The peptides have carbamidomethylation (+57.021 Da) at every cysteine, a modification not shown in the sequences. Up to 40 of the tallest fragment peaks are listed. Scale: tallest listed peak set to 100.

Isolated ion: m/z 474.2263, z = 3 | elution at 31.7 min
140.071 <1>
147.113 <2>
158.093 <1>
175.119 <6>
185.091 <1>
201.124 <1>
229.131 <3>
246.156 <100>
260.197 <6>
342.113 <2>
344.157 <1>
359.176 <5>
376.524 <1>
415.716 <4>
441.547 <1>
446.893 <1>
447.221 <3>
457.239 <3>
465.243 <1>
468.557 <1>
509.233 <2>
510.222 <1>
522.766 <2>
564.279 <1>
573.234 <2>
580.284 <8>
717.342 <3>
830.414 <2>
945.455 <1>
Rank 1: QTM[Oxidation]VDLHNQYR
Confidence: 99%
Monoisotopic mass: 1419.6565 Da; Intensity explained: 20%; Cleavages seen: 6 of 10; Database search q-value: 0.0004; From protein: Peptidase inhibitor 16 (Pi16, Q9ET66); Taxon: Mus musculus; Residues the ladder does not order: Q1-M3, N8-Y10
What each peak is: 580.284 (y4); 175.119 (y1); 359.176 (y5++); 415.716 (y6++); 717.342 (y5); 522.766 (y8++); 573.234 (b5-H2O); 158.093 (y1-NH3); 465.243 (int VDLH); 945.455 (y7)

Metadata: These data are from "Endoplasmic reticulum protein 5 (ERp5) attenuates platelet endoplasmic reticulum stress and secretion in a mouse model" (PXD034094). Derived from Mus musculus. Recorded for this sample: genotype: wild type; material: platelet releasate; treatment: thrombin 0.5 U/ml; time: 5 min; sex: male. The peptides result from digestion with trypsin. The instrument was Q Exactive HF, and the fragmentation method was HCD.